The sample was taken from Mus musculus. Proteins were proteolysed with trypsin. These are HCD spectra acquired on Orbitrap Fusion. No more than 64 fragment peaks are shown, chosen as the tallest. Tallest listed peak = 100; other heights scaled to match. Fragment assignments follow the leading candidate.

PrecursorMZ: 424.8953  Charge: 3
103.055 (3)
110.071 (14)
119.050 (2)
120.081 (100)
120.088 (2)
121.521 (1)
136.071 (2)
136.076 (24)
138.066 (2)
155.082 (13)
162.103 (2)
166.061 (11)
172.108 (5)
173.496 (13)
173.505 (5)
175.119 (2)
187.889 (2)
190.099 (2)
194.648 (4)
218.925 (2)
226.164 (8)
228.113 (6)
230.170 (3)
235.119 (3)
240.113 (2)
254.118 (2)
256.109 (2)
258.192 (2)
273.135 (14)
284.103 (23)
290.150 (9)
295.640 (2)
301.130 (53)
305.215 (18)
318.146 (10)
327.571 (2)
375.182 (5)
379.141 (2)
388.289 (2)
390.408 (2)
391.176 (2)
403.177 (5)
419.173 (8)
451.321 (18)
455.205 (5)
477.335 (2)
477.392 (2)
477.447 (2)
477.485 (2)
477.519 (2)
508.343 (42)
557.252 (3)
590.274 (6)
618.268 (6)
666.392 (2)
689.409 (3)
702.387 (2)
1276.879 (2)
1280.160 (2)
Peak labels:
H immonium	110.071
F immonium	120.081
Y immonium	136.076
int. PG	155.082
y1++	226.164
int. HP	235.119
a2	273.135
b2	301.130
whole tag	305.215
int. PGY	318.146
y1	451.321
b4	455.205
y2	508.343
a5	590.274
b5	618.268
First choice: YHPGYFGK[TMTpro]
P(correct): 0.98
Chemical formula: C56[13C]7H86N12[15N]2O14
Intensity explained: 68%
Species: Mus musculus
Order taken from the database: Y1-H2, P3-G4